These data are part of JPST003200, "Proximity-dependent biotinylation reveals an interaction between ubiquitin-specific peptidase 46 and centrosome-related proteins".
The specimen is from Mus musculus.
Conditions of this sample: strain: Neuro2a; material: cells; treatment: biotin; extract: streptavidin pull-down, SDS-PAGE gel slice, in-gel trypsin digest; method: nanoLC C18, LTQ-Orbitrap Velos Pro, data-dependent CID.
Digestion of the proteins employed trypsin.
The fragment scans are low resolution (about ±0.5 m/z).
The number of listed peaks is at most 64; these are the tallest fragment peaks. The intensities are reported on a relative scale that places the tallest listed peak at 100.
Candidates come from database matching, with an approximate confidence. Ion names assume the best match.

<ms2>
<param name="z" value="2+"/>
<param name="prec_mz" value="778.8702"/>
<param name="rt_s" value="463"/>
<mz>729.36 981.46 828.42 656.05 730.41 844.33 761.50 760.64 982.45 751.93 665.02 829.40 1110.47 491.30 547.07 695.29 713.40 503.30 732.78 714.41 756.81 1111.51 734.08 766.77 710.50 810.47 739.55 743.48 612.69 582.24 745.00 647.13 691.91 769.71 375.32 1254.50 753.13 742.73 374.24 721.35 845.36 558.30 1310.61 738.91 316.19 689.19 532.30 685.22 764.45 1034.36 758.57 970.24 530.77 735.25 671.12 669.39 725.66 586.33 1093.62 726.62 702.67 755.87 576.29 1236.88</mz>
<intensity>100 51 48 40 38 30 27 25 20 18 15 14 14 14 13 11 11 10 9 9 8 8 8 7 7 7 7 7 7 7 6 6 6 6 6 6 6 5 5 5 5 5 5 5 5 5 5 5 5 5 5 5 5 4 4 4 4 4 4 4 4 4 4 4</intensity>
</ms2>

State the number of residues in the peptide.
13 residues long.

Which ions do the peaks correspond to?
y3 +AQR (374.24) | y4 +E (503.30) | y6 +PE (729.36) | y7 +D (844.33) | y8 +H (981.46) | y8 2+ (491.30) | y9 +E (1110.47) | y11 +SL (1310.61) | y11 2+ (656.05) | b5 (576.29) | b6 +H (713.40) | b7 +D (828.42) | b11 (1254.50) | b3-H2O (316.19) | b5-H2O (558.30) | b6-H2O (695.29) | b7-H2O (810.47) | y6 isotope (730.41) | b7 isotope (829.40) | y7 isotope (845.36) | y8 isotope (982.45) | y9 isotope (1111.51)

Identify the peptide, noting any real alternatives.
1. VFSLEHDPEEAQR | near certain, 99%

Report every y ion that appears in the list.
y3, y4, y6, y7, y8, y9 and y11.